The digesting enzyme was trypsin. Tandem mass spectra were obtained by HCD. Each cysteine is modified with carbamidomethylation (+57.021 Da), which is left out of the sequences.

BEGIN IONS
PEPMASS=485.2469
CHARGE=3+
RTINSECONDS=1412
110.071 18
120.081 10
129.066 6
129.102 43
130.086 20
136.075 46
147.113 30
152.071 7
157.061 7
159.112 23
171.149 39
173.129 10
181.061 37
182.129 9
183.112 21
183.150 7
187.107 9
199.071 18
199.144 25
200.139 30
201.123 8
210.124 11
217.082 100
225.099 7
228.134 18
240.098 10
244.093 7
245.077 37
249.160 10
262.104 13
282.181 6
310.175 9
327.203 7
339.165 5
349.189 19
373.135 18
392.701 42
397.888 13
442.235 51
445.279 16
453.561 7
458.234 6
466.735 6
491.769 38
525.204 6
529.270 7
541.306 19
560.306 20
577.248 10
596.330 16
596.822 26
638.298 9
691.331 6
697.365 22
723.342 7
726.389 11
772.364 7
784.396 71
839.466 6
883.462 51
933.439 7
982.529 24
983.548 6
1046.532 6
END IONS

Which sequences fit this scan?
DEQVVVSHDANLK (prob. 0.99)

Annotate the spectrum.
147.113 y1 +K, 445.279 y4 +ANL, 560.306 y5 +D, 697.365 y6 +H, 349.189 y6++, 784.396 y7 +S, 392.701 y7++, 883.462 y8 +V, 442.235 y8++, 982.529 y9 +V, 491.769 y9++, 541.306 y10++ +V, 245.077 b2 +DE, 373.135 b3 +Q, 129.102 y1-H2O, 130.086 y1-NH3, 596.330 y11-H2O++, 596.822 y11-NH3++, 217.082 a2, 159.112 int VS-CO, 171.149 int VV-CO, 187.107 int VS, 199.144 int VV, 200.139 int QV-CO, 225.099 int SH, 228.134 int QV, 327.203 int QVV, 110.071 imm H

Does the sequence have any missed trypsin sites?
No site was missed.